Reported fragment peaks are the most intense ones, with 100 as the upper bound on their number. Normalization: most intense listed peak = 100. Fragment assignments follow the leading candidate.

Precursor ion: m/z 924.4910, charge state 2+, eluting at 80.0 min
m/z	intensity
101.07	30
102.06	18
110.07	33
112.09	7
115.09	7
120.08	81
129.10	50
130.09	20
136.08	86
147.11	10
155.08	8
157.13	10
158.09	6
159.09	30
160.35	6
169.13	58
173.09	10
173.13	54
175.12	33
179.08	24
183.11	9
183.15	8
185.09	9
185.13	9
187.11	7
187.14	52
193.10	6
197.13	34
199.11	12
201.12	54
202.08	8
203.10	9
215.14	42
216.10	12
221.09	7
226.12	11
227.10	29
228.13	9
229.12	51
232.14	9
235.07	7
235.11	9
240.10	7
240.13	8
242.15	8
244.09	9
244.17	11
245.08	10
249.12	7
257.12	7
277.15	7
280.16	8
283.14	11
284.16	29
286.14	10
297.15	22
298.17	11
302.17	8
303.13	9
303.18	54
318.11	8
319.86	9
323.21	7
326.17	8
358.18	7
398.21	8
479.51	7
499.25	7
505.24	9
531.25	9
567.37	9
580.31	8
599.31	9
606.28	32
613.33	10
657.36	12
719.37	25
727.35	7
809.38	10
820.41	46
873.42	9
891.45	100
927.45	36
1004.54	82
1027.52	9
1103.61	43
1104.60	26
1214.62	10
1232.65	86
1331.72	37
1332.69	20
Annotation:
m/z 102.06: imm. E
m/z 112.09: imm. R-NH3
m/z 155.08: AT-H2O internal
m/z 157.13: LA-CO internal
m/z 158.09: y1-NH3
m/z 173.09: AT internal
m/z 173.13: LS-CO internal
m/z 175.12: y1
m/z 183.11: LS-H2O internal
m/z 185.13: LA internal
m/z 187.14: a2
m/z 197.13: b2-H2O
m/z 201.12: LS internal
m/z 202.08: SN internal
m/z 215.14: b2
m/z 216.10: NT internal
m/z 229.12: VE internal
m/z 232.14: y2
m/z 244.09: DAG internal
m/z 284.16: b3-H2O
m/z 302.17: b3
m/z 303.13: SNT internal
m/z 303.18: y3
m/z 398.21: b4-H2O
m/z 499.25: b5-H2O
m/z 505.24: y5
m/z 599.31: b6-NH3
m/z 606.28: y6
m/z 657.36: y13-H2O^2
m/z 719.37: y7
m/z 820.41: y8
m/z 891.45: y9
m/z 1004.54: y10
m/z 1103.61: y11
m/z 1232.65: y12
m/z 1331.72: y13
Top candidate: TLSNTVEVLATLTSDAGR, probability 0.99
Modifications: none
Theoretical neutral mass: 1846.9636 Da
Precursor mass error: +2.1 ppm
Explained intensity: 54%
Backbone bonds with an ion: 14 of 17
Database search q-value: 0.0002
Species: Drosophila melanogaster
Measured neutral mass: 1846.967 Da
Stretches of unproven order: T1-L2, N4-T5, S14-D15

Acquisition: Sample source (organism): Drosophila melanogaster. Digestion protease: trypsin. Data were collected with HCD fragmentation on Q Exactive.